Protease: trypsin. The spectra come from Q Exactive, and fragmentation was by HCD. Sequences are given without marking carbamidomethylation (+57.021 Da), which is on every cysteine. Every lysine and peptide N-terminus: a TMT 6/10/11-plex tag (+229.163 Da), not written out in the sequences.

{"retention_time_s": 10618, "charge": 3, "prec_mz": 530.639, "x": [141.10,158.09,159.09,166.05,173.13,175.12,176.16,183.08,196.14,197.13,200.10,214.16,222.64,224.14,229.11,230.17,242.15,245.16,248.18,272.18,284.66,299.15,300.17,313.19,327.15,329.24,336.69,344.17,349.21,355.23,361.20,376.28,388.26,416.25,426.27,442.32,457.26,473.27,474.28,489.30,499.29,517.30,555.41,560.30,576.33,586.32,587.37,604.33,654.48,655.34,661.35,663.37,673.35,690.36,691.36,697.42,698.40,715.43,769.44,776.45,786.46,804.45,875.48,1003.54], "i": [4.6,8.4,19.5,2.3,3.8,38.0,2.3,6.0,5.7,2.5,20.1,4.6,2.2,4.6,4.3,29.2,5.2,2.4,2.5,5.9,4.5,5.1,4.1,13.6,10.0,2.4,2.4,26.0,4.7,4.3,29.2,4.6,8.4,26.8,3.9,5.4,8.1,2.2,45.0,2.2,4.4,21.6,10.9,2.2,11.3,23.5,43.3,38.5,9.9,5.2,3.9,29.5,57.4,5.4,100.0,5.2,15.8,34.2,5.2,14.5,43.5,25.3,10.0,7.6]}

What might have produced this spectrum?
WTSSIAQLLWR [99%]

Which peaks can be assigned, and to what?
175.12 is y1+, 361.20 is y2+, 474.28 is y3+, 587.37 is y4+, 715.43 is y5+, 786.46 is y6+, 416.25 is b1+, 517.30 is b2+, 604.33 is b3+, 691.36 is b4+, 804.45 is b5+, 875.48 is b6+, 1003.54 is b7+, 158.09 is y1-NH3+, 344.17 is y2-NH3+, 457.26 is y3-NH3+, 698.40 is y5-NH3+, 769.44 is y6-NH3+, 499.29 is b2-H2O+, 586.32 is b3-H2O+, 673.35 is b4-H2O+, 388.26 is a1+, 489.30 is a2+, 576.33 is a3+, 663.37 is a4+, 776.45 is a5+, 200.10 is internal AQ, 214.16 is internal QL-CO, 242.15 is internal QL, 272.18 is internal LW-CO, 300.17 is internal LW, 313.19 is internal IAQ, 355.23 is internal QLL, 426.27 is internal IAQL, 159.09 is imm(W), 230.17 is whole tag

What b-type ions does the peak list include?
b1, b2, b3, b4, b5, b6 and b7.